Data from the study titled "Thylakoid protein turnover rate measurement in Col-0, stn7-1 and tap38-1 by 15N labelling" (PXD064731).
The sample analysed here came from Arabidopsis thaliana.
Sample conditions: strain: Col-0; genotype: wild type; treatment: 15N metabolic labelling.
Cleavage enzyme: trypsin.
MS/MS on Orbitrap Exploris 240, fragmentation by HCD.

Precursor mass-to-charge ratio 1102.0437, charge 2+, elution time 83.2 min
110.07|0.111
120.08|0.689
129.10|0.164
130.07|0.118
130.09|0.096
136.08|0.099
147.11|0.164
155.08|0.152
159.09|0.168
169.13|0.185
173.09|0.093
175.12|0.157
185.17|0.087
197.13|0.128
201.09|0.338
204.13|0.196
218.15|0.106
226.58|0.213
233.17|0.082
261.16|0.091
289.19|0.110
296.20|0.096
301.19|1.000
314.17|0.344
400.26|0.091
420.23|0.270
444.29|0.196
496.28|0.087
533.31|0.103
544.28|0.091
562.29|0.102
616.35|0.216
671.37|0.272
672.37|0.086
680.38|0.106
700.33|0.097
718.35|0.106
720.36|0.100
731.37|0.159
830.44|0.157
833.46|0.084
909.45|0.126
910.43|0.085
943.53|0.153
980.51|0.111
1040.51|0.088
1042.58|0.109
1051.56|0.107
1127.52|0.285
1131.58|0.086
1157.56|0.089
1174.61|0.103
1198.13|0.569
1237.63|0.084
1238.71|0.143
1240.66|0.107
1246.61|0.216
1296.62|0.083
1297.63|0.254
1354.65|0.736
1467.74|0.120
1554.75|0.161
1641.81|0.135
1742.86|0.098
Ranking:
#1 AELFTSSIGGLSMNDFIMAAK (99%)
Elemental formula: C97H155N23O31S2 | Monoisotopic mass: 2202.0701 Da | Precursor mass error: +1.3 ppm | Explained intensity: 44% | Precursor neutral mass: 2202.073 Da | Order not shown by the fragments: A1-E2, G10-L11, S12-M13, N14-D15
Assignments: y13 (1354.65), Imm-F (120.08), b3 (314.17), b2 (201.09), y10 (1127.52), y4 (420.23), y12 (1297.63), y1-H2O (129.10), y1 (147.11), y15 (1554.75), y16 (1641.81), y8 (909.45), y14 (1467.74), y3 (289.19), y6 (680.38), b7-H2O (718.35), y2 (218.15), y5 (533.31), b5 (562.29), y17 (1742.86), y1-NH3 (130.09), a2 (173.09), internal LF (261.16), b5-H2O (544.28), internal LF-CO (233.17)